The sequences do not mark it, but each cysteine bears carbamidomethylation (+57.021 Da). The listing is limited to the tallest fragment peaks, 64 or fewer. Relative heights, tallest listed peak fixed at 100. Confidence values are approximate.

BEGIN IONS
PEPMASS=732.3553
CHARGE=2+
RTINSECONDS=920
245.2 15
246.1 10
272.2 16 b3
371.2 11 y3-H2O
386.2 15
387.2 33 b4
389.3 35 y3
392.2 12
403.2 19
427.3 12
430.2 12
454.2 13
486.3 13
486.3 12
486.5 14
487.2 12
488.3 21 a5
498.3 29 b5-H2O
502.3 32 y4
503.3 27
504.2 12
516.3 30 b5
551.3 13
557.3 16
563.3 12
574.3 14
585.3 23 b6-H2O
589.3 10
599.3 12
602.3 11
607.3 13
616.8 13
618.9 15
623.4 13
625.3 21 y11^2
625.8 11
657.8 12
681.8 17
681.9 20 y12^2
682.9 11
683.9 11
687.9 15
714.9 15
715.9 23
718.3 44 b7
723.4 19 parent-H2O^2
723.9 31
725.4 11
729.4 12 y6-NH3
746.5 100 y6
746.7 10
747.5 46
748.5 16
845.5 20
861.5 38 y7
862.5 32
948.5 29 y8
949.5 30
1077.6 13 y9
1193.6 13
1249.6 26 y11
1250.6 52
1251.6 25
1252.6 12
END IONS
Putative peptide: TIGDESDPFLQNK
Est. probability: 99%
Calculated mass: 1462.6940 Da; Precursor error: +1.4 ppm; Backbone bonds with an ion: 9 of 12; Protein's organism: Saccharomyces cerevisiae; Neutral mass: 1462.696 Da; Termini: one end was not made by the enzyme; Residues whose order the peaks leave open: P8-F9, Q11-K13

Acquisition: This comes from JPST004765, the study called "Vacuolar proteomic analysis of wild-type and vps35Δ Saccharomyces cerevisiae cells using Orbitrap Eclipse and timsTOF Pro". The sample was prepared from Saccharomyces cerevisiae. Experimental condition: strain: BY4741; material: isolated vacuoles; genotype: wild type; time: stationary phase. Digestion was done with trypsin. The fragment scans are low resolution (about ±0.5 m/z).